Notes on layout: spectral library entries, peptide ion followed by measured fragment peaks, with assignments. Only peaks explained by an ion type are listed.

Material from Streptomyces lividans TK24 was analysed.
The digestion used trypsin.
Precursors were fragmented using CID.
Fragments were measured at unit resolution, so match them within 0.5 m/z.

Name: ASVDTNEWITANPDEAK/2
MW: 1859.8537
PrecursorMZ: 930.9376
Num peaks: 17
462.5 17 y4
559.4 16 y5
570.6 11 b6-H2O
673.5 44 y6
674.7 15 y6 M+1
717.5 13 b7
744.4 27 y7
845.6 100 y8
886.7 19 b8-NH3 or y16-H2O++
895.5 16 y16++
958.7 43 y9
959.7 17 y9 M+1
998.7 11 b9-H2O
1144.9 28 y10
1145.8 12 y10 M+1
1302.9 10 b12
1604.0 9 y14
Probability: 99%